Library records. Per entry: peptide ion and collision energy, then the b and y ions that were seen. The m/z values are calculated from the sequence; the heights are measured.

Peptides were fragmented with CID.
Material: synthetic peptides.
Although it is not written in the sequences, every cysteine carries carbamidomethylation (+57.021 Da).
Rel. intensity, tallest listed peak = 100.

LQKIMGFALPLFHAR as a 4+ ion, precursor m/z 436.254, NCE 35
    175.119 2.0 [y1]
    177.433 3.0 [y4^3]
    185.626 2.0 [b3^2]
    192.111 4.0 [y3^2]
    242.150 13.0 [b2]
    246.156 5.0 [y2]
    247.478 4.0 [y6^3]
    265.645 7.0 [y4^2]
    285.173 3.0 [y7^3]
    307.688 3.0 [b5^2]
    308.852 2.0 [y8^3]
    322.187 4.0 [y5^2]
    336.199 3.0 [b6^2]
    357.875 13.0 [y9^3]
    370.245 1.0 [b3]
    370.714 85.0 [y6^2]
    376.882 3.0 [y10^3]
    383.215 16.0 [y3]
    409.733 6.0 [b7^2]
    420.562 6.0 [y11^3]
    427.256 83.0 [y7^2]
    445.252 5.0 [b8^2]
    458.257 2.0 [y12^3]
    462.774 26.0 [y8^2]
    483.329 5.0 [b4]
    499.620 3.0 [b13^3]
    500.955 100.0 [y13^3]
    501.794 53.0 [b9^2]
    530.283 26.0 [y4]
    536.309 15.0 [y9^2]
    543.641 35.0 [y14^3]
    550.320 5.0 [b10^2]
    564.819 44.0 [y10^2]
    606.862 5.0 [b11^2]
    614.369 5.0 [b5]
    630.340 9.0 [y11^2]
    643.367 6.0 [y5]
    671.391 4.0 [b6]
    686.882 12.0 [y12^2]
    740.420 36.0 [y6]
    818.459 2.0 [b7]
    889.496 5.0 [b8]

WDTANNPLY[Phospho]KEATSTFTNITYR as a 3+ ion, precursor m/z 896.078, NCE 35
    302.114 2.0 [b2]
    338.182 19.0 [y2]
    403.161 3.0 [b3]
    439.230 37.0 [y3]
    457.740 2.0 [y7^2]
    474.198 2.0 [b4]
    551.780 1.0 [y9^2]
    552.314 17.0 [y4]
    588.241 7.0 [b5]
    602.304 4.0 [y10^2]
    637.822 1.0 [y11^2]
    642.276 3.0 [b10^2]
    666.357 44.0 [y5]
    702.284 16.0 [b6]
    706.798 31.0 [b11^2]
    742.316 55.0 [b12^2]
    766.391 5.0 [y13^2]
    767.405 100.0 [y6]
    792.840 23.0 [b13^2]
    799.337 3.0 [b7]
    836.356 12.0 [b14^2]
    886.880 2.0 [b15^2]
    912.421 7.0 [b8]
    914.473 98.0 [y7]
    944.448 2.0 [y15^2]
    960.414 12.0 [b16^2]
    992.974 15.0 [y16^2]
    1010.938 9.0 [b17^2]
    1015.521 45.0 [y8]
    1049.996 7.0 [y17^2]
    1067.959 17.0 [b18^2]
    1102.553 45.0 [y9]
    1107.017 14.0 [y18^2]
    1124.502 59.0 [b19^2]
    1142.536 4.0 [y19^2]
    1155.451 16.0 [b9]
    1175.025 12.0 [b20^2]
    1193.060 5.0 [y20^2]
    1203.600 32.0 [y10]
    1250.573 2.0 [y21^2]
    1256.557 9.0 [b21^2]
    1274.638 5.0 [y11]
    1283.546 2.0 [b10]
    1403.680 1.0 [y12]
    1412.588 4.0 [b11]
    1483.625 7.0 [b12]
    1584.673 2.0 [b13]

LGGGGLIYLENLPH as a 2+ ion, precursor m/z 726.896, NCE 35
    253.130 17.0 [y2]
    285.156 1.0 [b4]
    342.177 7.0 [b5]
    366.214 6.0 [y3]
    455.261 24.0 [b6]
    480.257 11.0 [y4]
    568.345 31.0 [b7]
    609.299 29.0 [y5]
    613.332 3.0 [y11^2]
    641.843 3.0 [y12^2]
    670.354 6.0 [y13^2]
    731.409 2.0 [b8]
    844.493 13.0 [b9]
    885.446 100.0 [y7]
    973.535 8.0 [b10]
    998.531 47.0 [y8]
    1087.578 6.0 [b11]
    1111.615 4.0 [y9]
    1168.636 3.0 [y10]
    1200.662 14.0 [b12]

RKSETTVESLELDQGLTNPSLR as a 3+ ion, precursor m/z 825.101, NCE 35
    301.666 3.0 [b5^2]
    344.193 1.0 [y6^2]
    372.235 1.0 [b3]
    375.235 1.0 [y3]
    400.735 1.0 [y7^2]
    466.246 11.0 [b8^2]
    472.288 18.0 [y4]
    493.275 2.0 [y9^2]
    501.278 3.0 [b4]
    509.762 8.0 [b9^2]
    550.788 2.0 [y10^2]
    566.304 10.0 [b10^2]
    586.331 11.0 [y5]
    602.326 6.0 [b5]
    607.330 3.0 [y11^2]
    630.825 61.0 [b11^2]
    671.852 2.0 [y12^2]
    687.378 57.0 [y6]
    703.373 3.0 [b6]
    728.394 4.0 [y13^2]
    744.881 100.0 [b13^2]
    771.910 9.0 [y14^2]
    800.462 36.0 [y7]
    802.442 15.0 [b7]
    808.910 56.0 [b14^2]
    836.431 2.0 [y15^2]
    837.421 30.0 [b15^2]
    857.484 37.0 [y8]
    885.965 8.0 [y16^2]
    893.963 33.0 [b16^2]
    931.484 10.0 [b8]
    936.489 6.0 [y17^2]
    944.487 12.0 [b17^2]
    985.543 29.0 [y9]
    1001.508 37.0 [b18^2]
    1018.516 4.0 [b9]
    1050.034 7.0 [b19^2]
    1051.534 3.0 [y19^2]
    1093.550 4.0 [b20^2]
    1095.050 3.0 [y20^2]
    1100.569 20.0 [y10]
    1131.600 6.0 [b10]
    1150.092 5.0 [b21^2]
    1159.098 16.0 [y21^2]
    1213.654 12.0 [y11]
    1260.643 7.0 [b11]
    1342.696 4.0 [y12]
    1373.727 3.0 [b12]
    1488.754 4.0 [b13]
    1542.812 1.0 [y14]

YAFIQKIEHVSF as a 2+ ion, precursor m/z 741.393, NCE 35
    235.108 2.6 [b2]
    253.118 2.6 [y2]
    352.187 1.3 [y3]
    366.190 2.6 [y6^2]
    382.176 10.5 [b3]
    430.237 2.6 [y7^2]
    432.753 2.6 [b7^2]
    489.246 6.6 [y4]
    494.267 2.6 [y8^2]
    495.260 5.3 [b4]
    550.809 3.9 [y9^2]
    565.803 10.5 [b9^2]
    615.338 31.6 [b10^2]
    618.288 10.5 [y5]
    623.319 10.5 [b5]
    624.343 100.0 [y10^2]
    658.854 19.7 [b11^2]
    659.861 10.5 [y11^2]
    731.372 19.7 [y6]
    751.414 1.3 [b6]
    859.467 6.6 [y7]
    864.498 5.3 [b7]
    987.526 7.9 [y8]
    993.540 10.5 [b8]
    1100.610 5.3 [y9]
    1130.599 3.9 [b9]
    1229.668 3.9 [b10]

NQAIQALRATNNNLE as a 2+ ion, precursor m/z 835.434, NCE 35
    314.146 6.0 [b3]
    375.187 2.0 [y3]
    427.230 5.0 [b4]
    489.230 5.0 [y4]
    522.775 15.0 [y9^2]
    555.289 2.0 [b5]
    558.294 1.0 [y10^2]
    603.273 11.0 [y5]
    626.326 5.0 [b6]
    648.344 5.0 [b12^2]
    678.865 2.0 [y12^2]
    704.321 16.0 [y6]
    705.366 32.0 [b13^2]
    714.384 3.0 [y13^2]
    739.410 16.0 [b7]
    761.908 100.0 [b14^2]
    775.358 14.0 [y7]
    778.413 5.0 [y14^2]
    895.511 21.0 [b8]
    931.459 20.0 [y8]
    966.548 21.0 [b9]
    1044.543 9.0 [y9]
    1067.596 33.0 [b10]
    1115.580 8.0 [y10]
    1181.639 16.0 [b11]
    1243.639 12.0 [y11]
    1295.682 8.0 [b12]
    1356.723 4.0 [y12]
    1409.724 1.0 [b13]
    1427.760 3.0 [y13]